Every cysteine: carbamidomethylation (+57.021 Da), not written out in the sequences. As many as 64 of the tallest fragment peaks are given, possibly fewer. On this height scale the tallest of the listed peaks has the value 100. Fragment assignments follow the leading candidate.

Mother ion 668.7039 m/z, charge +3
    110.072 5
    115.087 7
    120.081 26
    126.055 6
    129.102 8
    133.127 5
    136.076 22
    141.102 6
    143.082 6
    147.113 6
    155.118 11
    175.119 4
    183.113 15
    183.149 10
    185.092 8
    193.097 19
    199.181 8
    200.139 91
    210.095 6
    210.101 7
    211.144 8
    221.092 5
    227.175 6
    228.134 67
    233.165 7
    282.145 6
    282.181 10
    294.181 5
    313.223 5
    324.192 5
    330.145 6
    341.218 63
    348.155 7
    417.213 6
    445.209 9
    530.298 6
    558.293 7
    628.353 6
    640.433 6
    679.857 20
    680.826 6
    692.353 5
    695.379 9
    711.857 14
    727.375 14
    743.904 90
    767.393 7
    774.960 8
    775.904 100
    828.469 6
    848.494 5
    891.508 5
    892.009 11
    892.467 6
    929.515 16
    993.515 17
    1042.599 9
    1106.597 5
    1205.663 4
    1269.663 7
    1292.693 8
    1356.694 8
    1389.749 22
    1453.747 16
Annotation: 129.102 y1-H2O; 136.076 Imm-Y; 147.113 y1; 183.149 int(IP-CO); 185.092 int(PS); 199.181 int(LI-CO); 200.139 a2; 211.144 int(IP); 227.175 int(LI); 228.134 b2; 282.145 int(PPS); 313.223 a3; 324.192 b3-NH3; 330.145 int(PSY-H2O); 341.218 b3; 348.155 int(PSY); 445.209 int(PPSY); 558.293 int(PPSYL); 628.353 y5-CH4SO; 692.353 y5; 695.379 y12-CH4SO++; 727.375 y12++; 743.904 y13-CH4SO++; 767.393 y13-NH3++; 775.904 y13++; 828.469 y7-CH4SO; 892.467 y7; 929.515 y8-CH4SO; 993.515 y8; 1042.599 y9-CH4SO; 1106.597 y9; 1205.663 y10-CH4SO; 1269.663 y10; 1292.693 y11-CH4SO; 1356.694 y11; 1389.749 y12-CH4SO; 1453.747 y12
Suggested sequence: NLIIPPSYLTSINQM[+15.9949]RK
Assignment confidence: 99%
PTMs: oxidation on M15
Formula: C89H150N24O26S
Calculated monoisotopic mass: 2003.0874 Da
Intensity explained: 75%
Bonds covered: 11 of 16
Source protein: Diacylglycerol kinase epsilon (DGKE, P52429)
Protein positions: 184-200
Organism: Homo sapiens
Observed mass: 2003.090 Da
Order not shown by the fragments: N1-L2, S11-I12, N13-R16

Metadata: Sample species: Homo sapiens. The sample: material: T lymphocyte nuclei; silac mix: resting vs IL-2 stimulated 5 min. Digest: trypsin. Which fragmentation method? HCD.